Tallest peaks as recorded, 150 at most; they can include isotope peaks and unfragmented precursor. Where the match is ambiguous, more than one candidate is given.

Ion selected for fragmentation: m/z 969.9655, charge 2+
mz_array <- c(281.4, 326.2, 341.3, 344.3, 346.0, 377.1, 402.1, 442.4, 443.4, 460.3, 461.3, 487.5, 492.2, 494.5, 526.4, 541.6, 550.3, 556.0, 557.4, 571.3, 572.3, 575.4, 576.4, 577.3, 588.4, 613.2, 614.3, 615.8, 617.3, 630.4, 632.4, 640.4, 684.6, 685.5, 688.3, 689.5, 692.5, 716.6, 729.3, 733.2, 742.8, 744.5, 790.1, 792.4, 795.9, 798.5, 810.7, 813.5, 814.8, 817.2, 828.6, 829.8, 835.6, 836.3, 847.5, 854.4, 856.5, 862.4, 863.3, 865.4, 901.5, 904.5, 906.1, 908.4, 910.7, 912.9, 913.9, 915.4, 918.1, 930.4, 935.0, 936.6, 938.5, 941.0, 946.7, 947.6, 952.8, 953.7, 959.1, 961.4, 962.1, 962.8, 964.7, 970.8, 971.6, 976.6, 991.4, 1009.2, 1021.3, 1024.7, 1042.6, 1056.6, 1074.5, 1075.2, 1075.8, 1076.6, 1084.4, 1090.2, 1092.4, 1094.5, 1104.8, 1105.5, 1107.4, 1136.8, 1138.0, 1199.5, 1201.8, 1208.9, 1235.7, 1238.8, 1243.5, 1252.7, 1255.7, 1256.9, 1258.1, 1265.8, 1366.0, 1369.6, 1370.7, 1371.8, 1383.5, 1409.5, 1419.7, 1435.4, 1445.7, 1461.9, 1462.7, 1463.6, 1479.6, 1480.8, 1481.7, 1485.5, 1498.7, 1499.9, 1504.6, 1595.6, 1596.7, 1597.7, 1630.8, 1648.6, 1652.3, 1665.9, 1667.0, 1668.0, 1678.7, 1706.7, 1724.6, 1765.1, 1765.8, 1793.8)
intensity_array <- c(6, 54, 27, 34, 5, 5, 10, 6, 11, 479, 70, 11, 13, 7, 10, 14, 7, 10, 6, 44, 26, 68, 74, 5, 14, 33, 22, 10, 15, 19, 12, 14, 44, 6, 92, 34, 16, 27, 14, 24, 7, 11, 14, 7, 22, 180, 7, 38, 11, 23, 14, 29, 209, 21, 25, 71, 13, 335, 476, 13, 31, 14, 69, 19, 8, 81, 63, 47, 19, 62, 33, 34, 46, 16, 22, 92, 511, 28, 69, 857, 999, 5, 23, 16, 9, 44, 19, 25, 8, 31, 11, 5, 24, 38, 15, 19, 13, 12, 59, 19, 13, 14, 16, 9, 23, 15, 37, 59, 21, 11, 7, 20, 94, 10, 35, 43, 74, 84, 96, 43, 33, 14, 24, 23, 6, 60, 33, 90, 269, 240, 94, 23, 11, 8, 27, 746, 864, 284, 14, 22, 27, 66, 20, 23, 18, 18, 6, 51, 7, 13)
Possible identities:
- NTKPENYQEFLDGEVR: high, 99%
Modified residues: none | Elemental formula: C84H127N23O30 | Error: +2.3 ppm | Source protein: Pyruvate:ferredoxin oxidoreductase (SAMN02745229_01393, A0A1M5XY24) | Residues: 1121-1136 | Observed mass: 1937.916 Da
Peak annotations: 460.3 (y4), 575.4 (y5), 688.3 (y6), 835.6 (y7), 1092.4 (y9), 1255.7 (y10), 1369.6 (y11), 1595.6 (y13), 798.5 (y13(2+)), 862.4 (y14(2+)), 912.9 (y15(2+)), 344.3 (b3), 847.5 (b7), 1479.6 (b12), 1665.9 (b14), 1074.5 (y9-18), 326.2 (b3-18), 1648.6 (b14-17), 947.6 (y8-17 or a8), 461.3 (y4 M+1), 1480.8 (b12 M+1), 1596.7 (y13 M+1), 1667.0 (b14 M+1)

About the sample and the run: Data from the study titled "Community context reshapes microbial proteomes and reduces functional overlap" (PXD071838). The proteins underwent trypsin digestion. MS/MS fragmentation: CID. Fragment masses are of low resolution, good to about 0.5 m/z.